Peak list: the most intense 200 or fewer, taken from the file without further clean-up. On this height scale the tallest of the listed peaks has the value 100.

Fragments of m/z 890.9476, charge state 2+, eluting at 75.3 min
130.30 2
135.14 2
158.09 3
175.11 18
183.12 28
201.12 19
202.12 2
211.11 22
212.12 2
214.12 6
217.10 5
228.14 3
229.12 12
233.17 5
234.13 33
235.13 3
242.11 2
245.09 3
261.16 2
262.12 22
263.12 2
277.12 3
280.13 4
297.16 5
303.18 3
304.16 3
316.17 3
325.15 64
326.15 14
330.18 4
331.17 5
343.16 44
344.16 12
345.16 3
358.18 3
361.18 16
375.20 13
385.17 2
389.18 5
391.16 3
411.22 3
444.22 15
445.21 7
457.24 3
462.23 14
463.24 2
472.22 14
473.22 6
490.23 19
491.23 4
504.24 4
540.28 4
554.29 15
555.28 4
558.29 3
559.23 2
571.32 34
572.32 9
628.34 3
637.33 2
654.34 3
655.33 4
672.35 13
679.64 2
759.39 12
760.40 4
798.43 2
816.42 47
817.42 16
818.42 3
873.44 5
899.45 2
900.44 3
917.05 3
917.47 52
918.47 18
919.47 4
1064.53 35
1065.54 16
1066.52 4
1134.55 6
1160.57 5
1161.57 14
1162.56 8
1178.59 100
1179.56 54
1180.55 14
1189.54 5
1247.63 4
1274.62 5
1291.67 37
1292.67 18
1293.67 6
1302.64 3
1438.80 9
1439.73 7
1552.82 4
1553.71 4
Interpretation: EVNFINFTGSTPIGER
P(correct): 99%
Elemental formula: C79H121N21O26; Monoisotopic mass: 1779.8792 Da; Precursor error: +0.8 ppm; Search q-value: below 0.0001; From protein: NADP-dependent glyceraldehyde-3-phosphate dehydrogenase (gapN, A0A0H2ZNN4); Protein positions: 221-236; Organism: Streptococcus pneumoniae
Annotation: [(304.16, "y2"), (361.18, "y3"), (571.32, "y5"), (672.35, "y6"), (759.39, "y7"), (816.42, "y8"), (917.47, "y9"), (1064.53, "y10"), (1178.59, "y11"), (1291.67, "y12"), (229.12, "b2"), (343.16, "b3"), (490.23, "b4"), (158.09, "y1-NH3"), (457.24, "y4-NH3"), (554.29, "y5-NH3"), (655.33, "y6-NH3"), (899.45, "y9-H2O"), (900.44, "y9-NH3"), (1160.57, "y11-H2O"), (1161.57, "y11-NH3"), (1274.62, "y12-NH3"), (637.33, "y12-H2O²⁺"), (211.11, "b2-H2O"), (325.15, "b3-H2O"), (472.22, "b4-H2O"), (201.12, "a2"), (462.23, "a4"), (214.12, "int VN"), (228.14, "int IN"), (233.17, "int FI-CO"), (261.16, "int FI"), (262.12, "int NF"), (375.20, "int NFI"), (263.12, "int NF+i"), (326.15, "b3-H2O+i"), (344.16, "b3+i"), (345.16, "b3+2i"), (572.32, "y5+i"), (817.42, "y8+i"), (818.42, "y8+2i"), (918.47, "y9+i"), (919.47, "y9+2i"), (1065.54, "y10+i"), (1292.67, "y12+i"), (1293.67, "y12+2i")]

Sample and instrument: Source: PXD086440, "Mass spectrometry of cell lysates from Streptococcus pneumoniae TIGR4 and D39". Species in the dataset: Streptococcus pneumoniae TIGR4 and Streptococcus pneumoniae D39. Digested with trypsin. Which instrument? Q Exactive HF.